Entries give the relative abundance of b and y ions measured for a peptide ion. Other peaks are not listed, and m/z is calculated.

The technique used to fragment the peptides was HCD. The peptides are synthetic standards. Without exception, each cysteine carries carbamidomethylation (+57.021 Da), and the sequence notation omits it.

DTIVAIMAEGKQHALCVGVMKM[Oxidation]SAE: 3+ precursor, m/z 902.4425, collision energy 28
- 1245.123   7% y23++
- 1188.581   43% y22++
- 1139.047   86% y21++
- 1127.489   21% y10
- 1103.528   71% y20++
- 1046.986   93% y19++
- 997.514   7% b19++
- 981.466   64% y18++
- 967.459   29% y9
- 945.947   21% y17++
- 944.476   7% b9
- 881.426   100% y16++
- 869.934   7% b16++
- 868.390   43% y8
- 815.433   14% b8
- 789.919   14% b15++
- 744.396   21% b7
- 733.377   36% b14++
- 712.300   29% y6
- 697.858   29% b13++
- 613.356   36% b6
- 581.260   14% y5
- 500.271   100% b5
- 429.234   79% b4
- 330.166   100% b3
- 219.098   7% y2
- 217.082   36% b2
- 148.060   14% y1

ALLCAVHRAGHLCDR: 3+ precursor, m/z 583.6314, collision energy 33
- 839.425   3% y14++
- 828.378   5% y7
- 782.883   85% y13++
- 726.341   100% y12++
- 700.320   2% y5
- 646.325   50% y11++
- 610.807   21% y10++
- 563.261   7% y4
- 561.273   21% y9++
- 529.280   2% b5
- 492.743   4% y8++
- 450.177   2% y3
- 298.213   6% b3
- 185.128   31% b2
- 175.119   26% y1

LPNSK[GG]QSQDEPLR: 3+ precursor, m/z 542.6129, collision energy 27
- 1301.644   1% y10
- 972.474   8% y8
- 869.448   4% b7
- 844.416   32% y7
- 782.416   11% b6
- 757.384   67% y6
- 756.874   66% y12++
- 708.347   24% y11++
- 654.357   6% b5
- 651.326   17% y10++
- 629.325   100% y5
- 621.291   4% b10++
- 607.810   9% y9++
- 556.770   9% b9++
- 514.298   46% y4
- 499.257   36% b8++
- 486.741   3% y8++
- 435.227   10% b7++
- 422.712   8% y7++
- 412.219   7% b4
- 391.711   10% b6++
- 385.256   72% y3
- 379.196   8% y6++
- 327.682   3% b5++
- 325.187   4% b3
- 315.166   1% y5++
- 288.203   3% y2
- 211.144   12% b2
- 193.132   5% y3++
- 175.119   13% y1

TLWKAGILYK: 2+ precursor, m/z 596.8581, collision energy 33
- 1091.661   3% y9
- 1046.603   3% b9
- 978.577   85% y8
- 883.540   13% b8
- 792.498   81% y7
- 770.456   16% b7
- 664.403   100% y6
- 657.372   8% b6
- 600.350   8% b5
- 593.366   27% y5
- 546.334   15% y9++
- 536.344   4% y4
- 529.313   2% b4
- 489.792   56% y8++
- 423.260   22% y3
- 401.218   10% b3
- 396.753   6% y7++
- 310.176   61% y2
- 215.139   32% b2
- 147.113   43% y1

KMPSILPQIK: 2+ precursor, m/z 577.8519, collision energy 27
- 1026.602   13% y9
- 1008.591   3% b9
- 895.561   100% y8
- 798.508   7% y7
- 711.476   6% y6
- 670.396   3% b6
- 598.392   7% y5
- 513.804   14% y9++
- 485.308   19% y4
- 448.284   66% y8++
- 260.197   1% y2
- 260.143   21% b2
- 147.113   4% y1

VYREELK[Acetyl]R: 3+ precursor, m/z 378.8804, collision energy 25
- 716.394   1% y5
- 677.325   1% b5
- 518.283   100% y7++
- 458.309   2% y3
- 436.751   14% y6++
- 345.224   3% y2
- 175.119   1% y1

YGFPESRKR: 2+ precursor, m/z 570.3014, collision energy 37
- 976.532   8% y8
- 965.484   18% b8
- 919.511   3% y7
- 772.442   31% y6
- 675.390   5% y5
- 546.347   9% y4
- 488.770   18% y8++
- 460.259   12% y7++
- 386.725   38% y6++
- 368.160   3% b3
- 303.214   6% y2
- 273.677   14% y4++
- 221.092   23% b2
- 175.119   100% y1

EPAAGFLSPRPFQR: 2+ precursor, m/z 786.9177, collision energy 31
- 1398.716   5% b13
- 1275.696   1% y11
- 1270.658   1% b12
- 1204.659   2% y10
- 1026.537   5% b10
- 887.485   3% y7
- 800.453   2% y6
- 722.396   100% y13++
- 686.351   3% b7
- 673.870   5% y12++
- 638.352   4% y11++
- 602.833   2% y10++
- 573.267   2% b6
- 562.298   1% b11++
- 547.299   10% y4
- 500.788   1% y8++
- 227.103   2% b2
- 175.119   14% y1

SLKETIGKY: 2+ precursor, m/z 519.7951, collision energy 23
- 857.509   32% b8
- 838.467   68% y7
- 729.414   37% b7
- 710.372   48% y6
- 672.393   49% b6
- 581.329   22% y5
- 559.309   15% b5
- 480.282   11% y4
- 476.279   13% y8++
- 458.261   16% b4
- 429.258   66% b8++
- 419.737   100% y7++
- 367.198   27% y3
- 329.218   6% b3
- 310.176   14% y2
- 201.123   24% b2
- 182.081   29% y1

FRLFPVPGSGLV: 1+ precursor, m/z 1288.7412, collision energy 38
- 1171.662   5% b11
- 1141.673   6% y11
- 1058.578   3% b10
- 914.525   3% b8
- 872.488   3% y9
- 760.450   8% b6
- 725.419   5% y8
- 661.382   4% b5
- 628.366   4% y7
- 564.329   11% b4
- 529.298   100% y6
- 417.261   8% b3
- 304.177   25% b2
- 231.170   2% y2

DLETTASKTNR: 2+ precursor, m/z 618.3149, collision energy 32
- 1007.512   58% y9
- 947.468   1% b9
- 878.469   100% y8
- 777.421   87% y7
- 676.374   82% y6
- 631.293   1% b6
- 605.337   70% y5
- 560.801   19% y10++
- 518.305   20% y4
- 504.259   55% y9++
- 459.209   11% b4
- 439.738   51% y8++
- 390.210   21% y3
- 389.214   16% y7++
- 358.161   35% b3
- 338.690   7% y6++
- 303.172   2% y5++
- 289.162   5% y2
- 229.118   77% b2
- 175.119   8% y1

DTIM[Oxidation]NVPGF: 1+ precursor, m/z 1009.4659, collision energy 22
- 787.365   1% b7
- 690.313   100% b6
- 680.307   1% y6
- 591.244   11% b5
- 477.201   4% b4
- 419.229   2% y4
- 320.160   4% y3